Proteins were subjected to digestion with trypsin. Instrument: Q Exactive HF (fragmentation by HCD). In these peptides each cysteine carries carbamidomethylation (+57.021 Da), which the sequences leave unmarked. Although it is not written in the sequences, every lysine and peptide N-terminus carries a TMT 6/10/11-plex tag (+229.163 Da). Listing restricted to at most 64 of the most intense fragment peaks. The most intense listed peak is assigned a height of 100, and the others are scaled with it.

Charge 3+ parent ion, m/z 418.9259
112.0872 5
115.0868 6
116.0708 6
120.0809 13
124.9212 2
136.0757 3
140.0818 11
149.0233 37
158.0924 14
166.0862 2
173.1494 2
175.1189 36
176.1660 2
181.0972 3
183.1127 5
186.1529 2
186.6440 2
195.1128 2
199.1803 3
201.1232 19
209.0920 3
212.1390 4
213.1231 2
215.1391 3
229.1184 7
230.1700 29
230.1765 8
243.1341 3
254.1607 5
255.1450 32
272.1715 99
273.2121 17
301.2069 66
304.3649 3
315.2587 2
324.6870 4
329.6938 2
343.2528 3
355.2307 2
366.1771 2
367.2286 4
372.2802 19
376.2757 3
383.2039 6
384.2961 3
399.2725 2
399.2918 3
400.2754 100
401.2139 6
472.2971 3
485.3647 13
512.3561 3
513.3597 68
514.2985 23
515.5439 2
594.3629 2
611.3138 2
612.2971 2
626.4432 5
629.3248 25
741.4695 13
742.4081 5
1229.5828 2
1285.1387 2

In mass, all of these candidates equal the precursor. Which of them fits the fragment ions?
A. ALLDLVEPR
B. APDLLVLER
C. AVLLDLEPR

C

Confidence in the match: 99%
Fragment ions: 400.2754 [b2], 272.1715 [y2], 513.3597 [b3], 301.2069 [b1], 175.1189 [y1], 255.1450 [y2-NH3], 230.1700 [cleaved tag], 629.3248 [y5], 514.2985 [y4], 372.2802 [a2], 201.1232 [internal LD-CO], 273.2121 [a1], 158.0924 [y1-NH3], 741.4695 [b5], 485.3647 [a3], 229.1184 [internal LD], 383.2039 [y3-H2O], 401.2139 [y3], 626.4432 [b4], 112.0872 [imm. R-NH3], 254.1607 [y2-H2O], 742.4081 [y6], 243.1341 [internal LE], 215.1391 [internal LE-CO], 612.2971 [y5-NH3], 611.3138 [y5-H2O]